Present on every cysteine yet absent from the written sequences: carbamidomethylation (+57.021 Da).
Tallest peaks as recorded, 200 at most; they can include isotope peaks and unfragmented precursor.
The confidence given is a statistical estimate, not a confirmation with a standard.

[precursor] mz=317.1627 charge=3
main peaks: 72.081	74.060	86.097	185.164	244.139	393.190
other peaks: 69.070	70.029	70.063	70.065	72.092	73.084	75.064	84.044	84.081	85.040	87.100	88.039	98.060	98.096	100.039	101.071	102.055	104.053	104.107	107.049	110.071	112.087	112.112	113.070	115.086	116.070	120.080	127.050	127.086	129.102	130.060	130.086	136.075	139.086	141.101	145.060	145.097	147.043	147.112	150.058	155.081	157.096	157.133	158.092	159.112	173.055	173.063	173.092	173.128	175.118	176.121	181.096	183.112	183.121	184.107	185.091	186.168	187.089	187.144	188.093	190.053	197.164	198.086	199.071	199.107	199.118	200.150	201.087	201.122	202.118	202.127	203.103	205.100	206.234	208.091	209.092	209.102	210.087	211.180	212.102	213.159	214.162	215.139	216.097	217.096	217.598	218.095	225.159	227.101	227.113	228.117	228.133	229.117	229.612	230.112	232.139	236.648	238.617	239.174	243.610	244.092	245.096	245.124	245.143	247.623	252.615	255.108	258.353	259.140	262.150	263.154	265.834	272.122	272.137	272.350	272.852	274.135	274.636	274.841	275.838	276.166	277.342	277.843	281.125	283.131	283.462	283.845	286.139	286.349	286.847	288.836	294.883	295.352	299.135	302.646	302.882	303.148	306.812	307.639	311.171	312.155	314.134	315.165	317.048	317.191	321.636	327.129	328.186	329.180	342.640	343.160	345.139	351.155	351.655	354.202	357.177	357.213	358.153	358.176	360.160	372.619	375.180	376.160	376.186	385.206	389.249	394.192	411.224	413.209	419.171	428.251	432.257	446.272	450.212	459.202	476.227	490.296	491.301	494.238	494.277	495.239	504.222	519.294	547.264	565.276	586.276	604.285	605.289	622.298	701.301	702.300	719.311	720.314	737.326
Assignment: VIDGATMSR
Reliability: 99%
Mods: none
Formula: C38H68N12O14S
Theoretical neutral mass: 948.4699 Da
Matched intensity: 70%
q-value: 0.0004
Species: Mus musculus
Residues the ladder does not order: V1-I2
What each peak is:
m/z 72.081: immonium V
m/z 86.097: immonium L/I
m/z 74.060: immonium T
m/z 393.190: y3
m/z 244.139: y2-18
m/z 185.164: a2
m/z 244.092: int(DGA)
m/z 604.285: y6-18
m/z 262.150: y2
m/z 173.055: int(DG)
m/z 375.180: y3-18
m/z 175.118: y1
m/z 494.238: y4
m/z 719.311: y7-18
m/z 104.053: immonium M
m/z 213.159: b2
m/z 286.139: int(IDG)
m/z 201.122: int(ID-28)
m/z 394.192: y3 isotope
m/z 302.646: y6-18(2+)
m/z 112.087: immonium R-17
m/z 385.206: b4
m/z 229.117: int(ID)
m/z 476.227: y4-18
m/z 145.060: int(DG-28)
m/z 158.092: y1-17
m/z 87.100: immonium L/I isotope
m/z 88.039: immonium D
m/z 720.314: y7-18 isotope
m/z 274.135: y5-18(2+)
m/z 547.264: y5-18
m/z 73.084: immonium V isotope
m/z 245.124: y2-17
m/z 238.617: y4-18(2+)
m/z 605.289: y6-18 isotope
m/z 245.143: y2-18 isotope
m/z 357.177: int(IDGA)
m/z 376.160: y3-17
m/z 495.239: y4 isotope
m/z 247.623: y4(2+)
m/z 303.148: y6-18(2+) isotope
m/z 75.064: immonium T isotope
m/z 622.298: y6
m/z 186.168: a2 isotope
m/z 328.186: b3
m/z 360.160: y7-18(2+)
m/z 188.093: y3-18(2+)
m/z 737.326: y7
m/z 212.102: int(GAT-18)
m/z 376.186: y3-18 isotope
m/z 173.092: int(AT)
m/z 155.081: int(AT-18)
m/z 245.096: int(DGA) isotope
m/z 565.276: y5
m/z 263.154: y2 isotope
m/z 214.162: b2 isotope
m/z 357.213: a4
m/z 230.112: int(GAT)
m/z 274.636: y5-18(2+) isotope
m/z 358.176: int(IDGA) isotope
m/z 176.121: y1 isotope
m/z 345.139: int(DGAT)
m/z 145.097: int(AT-28)
m/z 202.127: int(ID-28) isotope

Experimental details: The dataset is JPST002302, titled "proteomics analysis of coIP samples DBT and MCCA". Organism of origin: Mus musculus. The sample: genotype: wild type; treatment: anti-DBT antibody pull-down. The peptides result from digestion with trypsin. Measured on Q Exactive (HCD).